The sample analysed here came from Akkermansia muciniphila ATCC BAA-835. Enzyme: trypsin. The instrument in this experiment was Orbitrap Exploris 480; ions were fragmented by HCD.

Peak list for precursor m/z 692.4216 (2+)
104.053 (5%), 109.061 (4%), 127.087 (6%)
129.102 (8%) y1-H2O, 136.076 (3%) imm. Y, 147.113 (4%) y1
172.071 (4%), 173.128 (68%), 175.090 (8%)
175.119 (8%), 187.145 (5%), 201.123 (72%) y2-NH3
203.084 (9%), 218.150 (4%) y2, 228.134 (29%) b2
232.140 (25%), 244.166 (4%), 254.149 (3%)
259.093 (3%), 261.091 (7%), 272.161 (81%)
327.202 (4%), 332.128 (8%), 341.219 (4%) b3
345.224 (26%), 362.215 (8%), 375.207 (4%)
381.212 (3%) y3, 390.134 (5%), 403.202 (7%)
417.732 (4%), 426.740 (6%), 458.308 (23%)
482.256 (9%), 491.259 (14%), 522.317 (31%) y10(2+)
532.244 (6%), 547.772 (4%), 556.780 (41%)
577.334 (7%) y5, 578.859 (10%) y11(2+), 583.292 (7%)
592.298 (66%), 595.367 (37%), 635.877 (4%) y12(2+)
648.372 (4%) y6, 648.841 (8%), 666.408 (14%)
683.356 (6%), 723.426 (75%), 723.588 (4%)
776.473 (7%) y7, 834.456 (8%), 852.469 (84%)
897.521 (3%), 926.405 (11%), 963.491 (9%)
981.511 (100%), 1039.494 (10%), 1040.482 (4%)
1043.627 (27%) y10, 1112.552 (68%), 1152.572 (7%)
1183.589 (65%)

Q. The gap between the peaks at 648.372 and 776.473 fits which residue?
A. For a gap of 128.101, the match is lysine (K), with residue mass 128.095.

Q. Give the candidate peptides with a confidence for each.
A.
* LNLPGIKAPVYAK (prob. 99%)

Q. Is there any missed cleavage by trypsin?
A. Missed cleavage count: 1; located after K7.

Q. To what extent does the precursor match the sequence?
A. Compared with the calculated m/z (692.4216), the error amounts to +0.1 ppm.

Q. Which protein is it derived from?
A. threonine ammonia-lyase (Amuc_0585, B2UPE5), residues 50 to 62.

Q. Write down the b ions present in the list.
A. b2 and b3.